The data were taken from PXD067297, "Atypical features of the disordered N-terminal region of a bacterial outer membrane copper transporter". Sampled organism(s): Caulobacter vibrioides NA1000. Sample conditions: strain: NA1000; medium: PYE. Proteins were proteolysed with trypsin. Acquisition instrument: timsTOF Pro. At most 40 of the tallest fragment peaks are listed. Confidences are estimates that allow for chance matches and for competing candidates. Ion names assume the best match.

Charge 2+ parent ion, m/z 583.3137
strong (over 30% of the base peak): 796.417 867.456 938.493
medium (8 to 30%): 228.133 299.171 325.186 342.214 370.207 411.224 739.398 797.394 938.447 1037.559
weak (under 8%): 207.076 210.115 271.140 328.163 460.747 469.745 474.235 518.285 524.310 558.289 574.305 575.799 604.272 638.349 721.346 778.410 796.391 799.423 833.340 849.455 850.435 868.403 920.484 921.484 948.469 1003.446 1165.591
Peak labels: 228.133: b3+, 299.171: b4+, 342.214: a5+, 370.207: b5+, 411.224: y3+, 460.747: y9-H2O++, 469.745: y9++, 524.310: y4+, 574.305: p-H2O++, 638.349: y5+, 739.398: y6+, 778.410: y7-H2O+, 796.417: y7+, 850.435: y8-NH3+, 867.456: y8+, 920.484: y9-H2O+, 921.484: y9-H2O+ 13C, 938.493: y9+, 1037.559: y10+
ID: GAVAAGTNITYK
How sure: secure
Other contenders: none
Elemental formula: C51H84N14O17; Error: -0.9 ppm; Intensity explained: 78%; Measured neutral mass: 1164.613 Da; Order taken from the database: G1-A2, T10-K12